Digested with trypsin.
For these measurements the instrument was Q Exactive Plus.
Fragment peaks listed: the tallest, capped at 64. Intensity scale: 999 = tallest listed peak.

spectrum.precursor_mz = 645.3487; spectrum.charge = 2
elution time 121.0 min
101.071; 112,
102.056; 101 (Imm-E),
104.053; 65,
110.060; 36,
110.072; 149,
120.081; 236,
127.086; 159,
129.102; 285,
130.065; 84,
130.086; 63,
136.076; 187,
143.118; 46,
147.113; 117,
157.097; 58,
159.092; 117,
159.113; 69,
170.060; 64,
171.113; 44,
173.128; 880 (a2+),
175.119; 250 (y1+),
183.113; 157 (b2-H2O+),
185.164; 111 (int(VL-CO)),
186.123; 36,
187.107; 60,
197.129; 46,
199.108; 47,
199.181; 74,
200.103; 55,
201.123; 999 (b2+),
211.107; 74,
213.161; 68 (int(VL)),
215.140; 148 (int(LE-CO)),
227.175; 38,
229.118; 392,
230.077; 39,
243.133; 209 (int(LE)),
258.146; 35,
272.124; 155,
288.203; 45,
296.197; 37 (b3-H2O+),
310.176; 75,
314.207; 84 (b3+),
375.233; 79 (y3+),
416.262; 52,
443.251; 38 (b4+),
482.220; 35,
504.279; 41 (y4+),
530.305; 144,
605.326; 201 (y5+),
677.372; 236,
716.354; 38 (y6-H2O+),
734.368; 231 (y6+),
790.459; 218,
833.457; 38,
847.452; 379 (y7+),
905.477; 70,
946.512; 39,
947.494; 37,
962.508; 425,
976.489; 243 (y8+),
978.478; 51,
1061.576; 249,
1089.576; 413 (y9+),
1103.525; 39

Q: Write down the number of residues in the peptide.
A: Number of residues: 11.

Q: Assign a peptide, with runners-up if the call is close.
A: TVLELETELSR
Confidence in the match: near certain, 99%